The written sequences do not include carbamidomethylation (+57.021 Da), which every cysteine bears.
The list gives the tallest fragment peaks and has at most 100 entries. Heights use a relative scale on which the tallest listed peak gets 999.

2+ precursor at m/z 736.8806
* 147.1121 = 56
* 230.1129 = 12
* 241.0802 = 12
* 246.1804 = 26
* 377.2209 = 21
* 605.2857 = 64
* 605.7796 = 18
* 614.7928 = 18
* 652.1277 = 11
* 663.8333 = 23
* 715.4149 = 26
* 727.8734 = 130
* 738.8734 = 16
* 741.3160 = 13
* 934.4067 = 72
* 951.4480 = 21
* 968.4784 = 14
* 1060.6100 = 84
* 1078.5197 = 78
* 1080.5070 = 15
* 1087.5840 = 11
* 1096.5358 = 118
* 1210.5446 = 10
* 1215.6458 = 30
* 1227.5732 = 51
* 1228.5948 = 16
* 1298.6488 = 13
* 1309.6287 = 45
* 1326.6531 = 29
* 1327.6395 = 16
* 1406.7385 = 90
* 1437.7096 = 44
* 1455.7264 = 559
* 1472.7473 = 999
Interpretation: QEESQRPIQMVK, near certain
Formula: C61H105N19O21S; Calculated mass: 1471.7453 Da; Explained intensity: 65%; Bond coverage: 6 of 11; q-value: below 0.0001; From protein: EH domain-containing protein 3 (EHD3, Q9NZN3)
Fragment ions: [(147.1121, "y1+"), (230.1129, "a2+"), (241.0802, "b2-NH3+"), (246.1804, "y2+"), (377.2209, "y3+"), (605.2857, "b10-H2O++"), (605.7796, "b10-NH3++"), (715.4149, "y6+"), (727.8734, "parent-H2O++"), (741.3160, "b6-NH3+"), (951.4480, "b8-NH3+"), (968.4784, "b8+"), (1078.5197, "b9-H2O+"), (1096.5358, "b9+"), (1210.5446, "b10-NH3+"), (1215.6458, "y10+"), (1227.5732, "b10+"), (1298.6488, "a11+"), (1309.6287, "b11-NH3+"), (1326.6531, "b11+"), (1472.7473, "parent+")]

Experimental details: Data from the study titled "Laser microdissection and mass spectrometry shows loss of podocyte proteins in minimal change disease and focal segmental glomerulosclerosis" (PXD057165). The sample under study is from Homo sapiens. Sample details: material: kidney glomeruli (laser-microdissected, FFPE biopsy); clinical group: membranous nephropathy. Digestion of the proteins employed trypsin. Mass spectrometer: Q Exactive.